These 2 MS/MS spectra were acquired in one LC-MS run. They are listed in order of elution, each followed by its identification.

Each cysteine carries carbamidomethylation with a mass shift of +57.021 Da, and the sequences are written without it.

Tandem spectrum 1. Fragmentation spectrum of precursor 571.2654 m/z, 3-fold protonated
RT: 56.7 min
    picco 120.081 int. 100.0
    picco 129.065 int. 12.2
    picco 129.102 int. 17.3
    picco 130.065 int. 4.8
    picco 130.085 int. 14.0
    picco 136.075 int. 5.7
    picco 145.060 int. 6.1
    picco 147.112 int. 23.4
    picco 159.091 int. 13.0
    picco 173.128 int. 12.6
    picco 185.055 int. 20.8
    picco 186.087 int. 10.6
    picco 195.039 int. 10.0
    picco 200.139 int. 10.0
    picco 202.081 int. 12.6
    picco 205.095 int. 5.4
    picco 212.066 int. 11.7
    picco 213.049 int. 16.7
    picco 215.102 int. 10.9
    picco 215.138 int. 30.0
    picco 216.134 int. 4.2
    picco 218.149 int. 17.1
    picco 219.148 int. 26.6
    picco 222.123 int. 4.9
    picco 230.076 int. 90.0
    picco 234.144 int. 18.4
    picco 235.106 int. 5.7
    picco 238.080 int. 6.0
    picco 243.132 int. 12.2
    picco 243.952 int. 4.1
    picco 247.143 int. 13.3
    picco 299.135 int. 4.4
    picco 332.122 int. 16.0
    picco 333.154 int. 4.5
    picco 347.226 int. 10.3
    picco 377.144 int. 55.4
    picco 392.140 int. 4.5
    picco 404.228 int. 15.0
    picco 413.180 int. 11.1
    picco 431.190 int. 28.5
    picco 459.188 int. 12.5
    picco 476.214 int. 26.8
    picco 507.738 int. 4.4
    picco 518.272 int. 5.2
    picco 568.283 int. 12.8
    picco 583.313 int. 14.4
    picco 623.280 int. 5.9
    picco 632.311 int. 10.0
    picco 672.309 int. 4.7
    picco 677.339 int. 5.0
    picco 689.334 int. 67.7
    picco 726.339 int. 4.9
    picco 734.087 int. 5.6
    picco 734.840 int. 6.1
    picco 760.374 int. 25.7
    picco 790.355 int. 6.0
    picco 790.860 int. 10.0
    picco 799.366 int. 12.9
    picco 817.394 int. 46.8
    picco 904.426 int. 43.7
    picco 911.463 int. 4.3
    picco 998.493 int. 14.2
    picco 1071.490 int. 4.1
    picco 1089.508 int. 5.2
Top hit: DNFVFGQSGAGNNWAK
Conf.: confident, 99%
Elemental formula: C76H106N22O24
Identified fragments: 120.08 is imm F, 129.07 is internal-GA, 129.10 is y1-H2O+, 130.09 is y1-NH3+, 145.06 is internal-SG, 147.11 is y1+, 159.09 is imm W, 186.09 is internal-GQ, 200.14 is y2-H2O+, 202.08 is a2+, 205.10 is internal-FG, 212.07 is b2-H2O+, 213.05 is b2-NH3+, 218.15 is y2+, 219.15 is internal-FV-CO, 230.08 is b2+, 247.14 is internal-FV, 333.15 is internal-FGQ, 377.14 is b3+, 404.23 is y3+, 459.19 is b4-NH3+, 476.21 is b4+, 507.74 is y10-H2O++, 518.27 is y4+, 623.28 is b5+, 632.31 is y5+, 672.31 is y6-NH3+, 689.33 is y6+, 760.37 is y7+, 790.36 is b7-H2O+, 817.39 is y8+, 904.43 is y9+, 1071.49 is y11-H2O+, 1089.51 is y11+

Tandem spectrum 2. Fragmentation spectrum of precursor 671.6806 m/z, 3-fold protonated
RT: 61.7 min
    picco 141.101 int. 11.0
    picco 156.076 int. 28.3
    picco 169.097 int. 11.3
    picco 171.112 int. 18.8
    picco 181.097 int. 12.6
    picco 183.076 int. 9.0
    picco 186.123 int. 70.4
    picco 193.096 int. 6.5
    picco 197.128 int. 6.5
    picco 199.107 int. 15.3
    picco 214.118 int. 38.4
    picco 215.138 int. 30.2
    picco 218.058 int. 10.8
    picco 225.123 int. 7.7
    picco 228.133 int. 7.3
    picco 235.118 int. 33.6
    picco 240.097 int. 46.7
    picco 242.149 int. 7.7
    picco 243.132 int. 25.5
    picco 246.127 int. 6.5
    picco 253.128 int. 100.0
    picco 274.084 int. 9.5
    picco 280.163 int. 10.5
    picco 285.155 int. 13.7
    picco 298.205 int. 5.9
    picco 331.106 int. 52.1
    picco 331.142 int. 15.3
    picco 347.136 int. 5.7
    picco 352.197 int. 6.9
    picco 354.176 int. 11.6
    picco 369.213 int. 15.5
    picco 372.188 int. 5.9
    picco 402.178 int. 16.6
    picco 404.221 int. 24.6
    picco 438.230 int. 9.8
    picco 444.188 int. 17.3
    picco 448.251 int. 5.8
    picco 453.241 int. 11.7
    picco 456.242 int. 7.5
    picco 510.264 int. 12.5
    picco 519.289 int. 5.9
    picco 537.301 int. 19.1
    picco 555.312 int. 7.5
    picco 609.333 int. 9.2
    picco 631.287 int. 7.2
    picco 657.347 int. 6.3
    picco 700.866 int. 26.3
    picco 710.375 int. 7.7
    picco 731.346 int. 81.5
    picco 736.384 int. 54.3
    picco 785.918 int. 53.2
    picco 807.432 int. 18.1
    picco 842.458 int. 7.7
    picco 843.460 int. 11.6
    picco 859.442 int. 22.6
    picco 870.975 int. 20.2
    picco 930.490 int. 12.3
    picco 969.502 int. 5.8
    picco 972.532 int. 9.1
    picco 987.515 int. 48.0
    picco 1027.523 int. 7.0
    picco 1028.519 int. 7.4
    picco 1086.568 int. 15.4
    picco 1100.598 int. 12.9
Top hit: NVASVCLQIGYPTVASVPH via the M+1 peak
Conf.: probable, 85%
Elemental formula: C89H142N24O27S
Protein: Large ribosomal subunit protein uL10 (RPLP0, P05388)
Identified fragments: 156.08 is y1+, 186.12 is a2+, 214.12 is b2+, 235.12 is y2-H2O+, 253.13 is y2+, 285.16 is b3+, 347.14 is internal-SVC, 352.20 is y3+, 354.18 is b4-H2O+, 369.21 is internal-PTVA, 372.19 is b4+, 402.18 is internal-CLQ, 404.22 is y8++, 453.24 is b5-H2O+, 456.24 is internal-PTVAS, 510.26 is y5+, 555.31 is internal-PTVASV, 609.33 is y6+, 631.29 is b6+, 710.38 is y7+, 807.43 is y8+, 1027.52 is y10+, 1028.52 is y10+ isotope

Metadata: Sample: Homo sapiens. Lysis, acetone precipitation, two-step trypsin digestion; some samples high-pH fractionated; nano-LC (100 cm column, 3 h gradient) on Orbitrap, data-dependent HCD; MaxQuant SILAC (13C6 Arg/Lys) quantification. The sample: strain: HCA2-hTert; material: primary fibroblasts; genotype: wild type; treatment: heavy SILAC labeling (13C6 Arg, 13C6 Lys); time: 4 days of labeling; medium: SILAC MEM with 15% dialyzed FBS; setting: confluent quiescent culture; fraction: 6. The fragmentation method was HCD.